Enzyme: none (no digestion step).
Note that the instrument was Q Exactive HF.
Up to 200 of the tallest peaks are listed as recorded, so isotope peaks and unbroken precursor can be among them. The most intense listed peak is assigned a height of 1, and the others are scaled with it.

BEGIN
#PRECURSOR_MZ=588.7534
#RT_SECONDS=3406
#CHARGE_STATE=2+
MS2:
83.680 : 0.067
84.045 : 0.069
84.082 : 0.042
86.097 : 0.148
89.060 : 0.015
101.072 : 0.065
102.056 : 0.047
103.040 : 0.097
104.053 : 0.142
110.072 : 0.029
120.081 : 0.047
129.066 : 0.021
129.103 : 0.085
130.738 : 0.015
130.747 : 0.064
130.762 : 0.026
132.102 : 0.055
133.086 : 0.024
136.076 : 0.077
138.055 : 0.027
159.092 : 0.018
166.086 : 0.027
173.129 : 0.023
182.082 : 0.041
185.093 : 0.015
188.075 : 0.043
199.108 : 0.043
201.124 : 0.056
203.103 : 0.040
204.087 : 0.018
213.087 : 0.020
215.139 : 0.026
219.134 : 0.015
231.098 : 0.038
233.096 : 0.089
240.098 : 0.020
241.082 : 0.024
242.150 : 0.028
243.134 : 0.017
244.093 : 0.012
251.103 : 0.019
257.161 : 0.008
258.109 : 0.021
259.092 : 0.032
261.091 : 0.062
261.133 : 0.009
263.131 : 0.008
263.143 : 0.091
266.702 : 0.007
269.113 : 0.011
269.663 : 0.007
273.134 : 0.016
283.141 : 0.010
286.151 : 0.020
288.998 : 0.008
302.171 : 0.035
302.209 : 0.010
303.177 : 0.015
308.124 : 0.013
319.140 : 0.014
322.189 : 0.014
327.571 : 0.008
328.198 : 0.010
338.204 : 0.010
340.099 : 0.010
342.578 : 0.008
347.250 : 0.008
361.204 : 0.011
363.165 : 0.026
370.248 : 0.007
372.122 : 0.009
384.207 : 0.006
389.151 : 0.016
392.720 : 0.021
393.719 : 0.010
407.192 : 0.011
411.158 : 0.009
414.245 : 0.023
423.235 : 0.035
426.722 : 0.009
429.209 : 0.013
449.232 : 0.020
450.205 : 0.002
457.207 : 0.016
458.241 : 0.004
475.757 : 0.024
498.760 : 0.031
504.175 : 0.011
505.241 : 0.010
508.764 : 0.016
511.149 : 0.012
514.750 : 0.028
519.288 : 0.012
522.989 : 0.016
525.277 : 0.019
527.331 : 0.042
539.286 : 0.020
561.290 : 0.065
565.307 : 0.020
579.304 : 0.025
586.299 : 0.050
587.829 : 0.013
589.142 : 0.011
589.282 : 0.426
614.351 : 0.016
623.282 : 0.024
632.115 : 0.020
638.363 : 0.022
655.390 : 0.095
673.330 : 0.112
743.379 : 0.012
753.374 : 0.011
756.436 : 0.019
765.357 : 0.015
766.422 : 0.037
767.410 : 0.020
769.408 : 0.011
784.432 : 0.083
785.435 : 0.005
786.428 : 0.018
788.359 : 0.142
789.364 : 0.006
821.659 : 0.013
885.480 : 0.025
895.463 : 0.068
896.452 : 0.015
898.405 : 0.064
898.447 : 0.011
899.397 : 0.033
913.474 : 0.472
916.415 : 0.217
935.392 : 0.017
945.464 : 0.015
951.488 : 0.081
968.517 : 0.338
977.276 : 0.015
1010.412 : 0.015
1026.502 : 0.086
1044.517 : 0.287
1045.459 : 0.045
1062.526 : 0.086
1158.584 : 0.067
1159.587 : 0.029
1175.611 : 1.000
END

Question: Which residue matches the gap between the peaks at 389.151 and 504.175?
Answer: The two peaks differ by 115.024; this matches aspartate (D), residue mass 115.027.

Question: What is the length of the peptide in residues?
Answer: The peptide has 9 residues.

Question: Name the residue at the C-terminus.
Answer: Phenylalanine [F].

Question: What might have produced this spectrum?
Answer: MEQDSYTRF, very high

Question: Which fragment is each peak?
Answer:
916.415 → y7
788.359 → y6
104.053 → immonium M
673.330 → y5
233.096 → a2
136.076 → immonium Y
84.045 → immonium E-H2O
101.072 → immonium Q
898.405 → y7-H2O
261.091 → b2
586.299 → y4
102.056 → immonium E
120.081 → immonium F
1045.459 → y8
423.235 → y3
899.397 → y7-NH3
166.086 → y1
389.151 → b3
322.189 → y2
504.175 → b4
372.122 → b3-NH3
789.364 → y6 isotope
Another precursor seems to contribute: REKLQEEML, charge 2, m/z 588.31; its peaks: y1 132.102, y2 263.143, b2 286.151, b3 414.245, b4 527.331, b5 655.390, b6 784.432, b7 913.474, b8 1044.517